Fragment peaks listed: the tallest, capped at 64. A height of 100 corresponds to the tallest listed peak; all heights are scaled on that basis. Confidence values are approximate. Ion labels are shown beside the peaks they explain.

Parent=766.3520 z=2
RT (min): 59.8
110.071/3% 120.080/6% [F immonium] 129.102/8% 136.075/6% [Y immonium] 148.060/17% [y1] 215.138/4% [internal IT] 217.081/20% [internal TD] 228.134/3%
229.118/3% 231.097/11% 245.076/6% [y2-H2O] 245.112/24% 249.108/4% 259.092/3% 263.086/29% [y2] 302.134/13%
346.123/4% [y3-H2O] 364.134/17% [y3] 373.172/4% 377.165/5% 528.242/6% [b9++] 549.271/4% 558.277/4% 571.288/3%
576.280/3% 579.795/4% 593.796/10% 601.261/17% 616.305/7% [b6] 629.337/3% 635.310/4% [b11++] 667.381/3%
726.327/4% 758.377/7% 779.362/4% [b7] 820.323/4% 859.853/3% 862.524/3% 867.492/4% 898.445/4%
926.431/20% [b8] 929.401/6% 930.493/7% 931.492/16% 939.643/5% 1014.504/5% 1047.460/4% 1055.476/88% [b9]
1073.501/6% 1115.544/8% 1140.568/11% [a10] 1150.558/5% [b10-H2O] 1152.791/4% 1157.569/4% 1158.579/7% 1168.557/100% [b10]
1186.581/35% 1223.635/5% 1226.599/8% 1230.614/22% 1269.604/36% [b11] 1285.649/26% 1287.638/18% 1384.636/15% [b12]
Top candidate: GDSSIRYFEITDE [0.99]
Modified residues: none
Matched intensity: 54%
Cleavages seen: 7 of 12
Apparently also in the isolation window: TPM[+15.9949]LMRALPMAGPE (2+), giving y2 245.112, y3 302.134, y4 373.172, y6 601.261, b8 930.493, b10 1158.579

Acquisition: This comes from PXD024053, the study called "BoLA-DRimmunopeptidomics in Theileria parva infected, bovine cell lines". Taxonomy: Bos taurus. Proteolytic digestion was not part of the sample preparation.